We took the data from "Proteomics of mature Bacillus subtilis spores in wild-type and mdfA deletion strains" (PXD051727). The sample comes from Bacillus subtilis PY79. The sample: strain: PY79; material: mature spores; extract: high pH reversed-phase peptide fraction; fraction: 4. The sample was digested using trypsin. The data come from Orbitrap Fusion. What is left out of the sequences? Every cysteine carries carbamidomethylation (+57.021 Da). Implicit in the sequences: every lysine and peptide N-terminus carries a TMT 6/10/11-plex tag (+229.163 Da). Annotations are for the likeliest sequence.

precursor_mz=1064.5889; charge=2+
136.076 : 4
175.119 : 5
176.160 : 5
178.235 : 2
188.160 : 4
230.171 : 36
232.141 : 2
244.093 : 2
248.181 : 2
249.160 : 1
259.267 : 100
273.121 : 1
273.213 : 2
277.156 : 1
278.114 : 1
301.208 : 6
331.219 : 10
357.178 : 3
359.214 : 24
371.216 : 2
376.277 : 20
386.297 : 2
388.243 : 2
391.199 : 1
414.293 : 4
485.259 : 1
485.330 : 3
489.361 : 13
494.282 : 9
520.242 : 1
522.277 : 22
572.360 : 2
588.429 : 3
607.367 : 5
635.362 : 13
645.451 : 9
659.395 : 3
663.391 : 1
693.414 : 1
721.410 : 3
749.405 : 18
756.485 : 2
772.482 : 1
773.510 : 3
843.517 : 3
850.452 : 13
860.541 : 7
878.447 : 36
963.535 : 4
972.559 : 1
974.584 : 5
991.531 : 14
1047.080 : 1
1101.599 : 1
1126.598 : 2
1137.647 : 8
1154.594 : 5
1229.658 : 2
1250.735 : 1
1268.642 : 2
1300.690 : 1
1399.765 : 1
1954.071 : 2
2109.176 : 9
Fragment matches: 376.28 [y1 +K] | 489.36 [y2 +L] | 588.43 [y3 +V] | 645.45 [y4 +G] | 773.51 [y5 +Q] | 860.54 [y6 +S] | 974.58 [y7 +N] | 1137.65 [y8 +Y] | 1250.74 [y9 +I] | 359.21 [b1 +E] | 522.28 [b2 +Y] | 635.36 [b3 +L] | 749.41 [b4 +N] | 878.45 [b5 +E] | 991.53 [b6 +I] | 1154.59 [b7 +Y] | 1268.64 [b8 +N] | 756.49 [y5-NH3] | 843.52 [y6-NH3] | 331.22 [a1] | 494.28 [a2] | 607.37 [a3] | 721.41 [a4] | 850.45 [a5] | 963.54 [a6] | 1126.60 [a7] | 244.09 [internal NE] | 249.16 [internal YL-CO] | 273.12 [internal SQG] | 277.16 [internal YL] | 278.11 [internal YN] | 357.18 [internal LNE] | 391.20 [internal YLN] | 520.24 [internal YLNE] | 136.08 [Y immonium] | 230.17 [whole tag]
Candidates: {"EYLNEIYNSQGVLK": "very strong"}
PTMs: only the fixed ones | Calculated mass: 2127.1618 Da | Error: +0.7 ppm | Backbone bonds with an ion: 13 of 13 | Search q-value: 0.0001 | Neutral mass: 2127.163 Da | Residues whose order the peaks leave open: none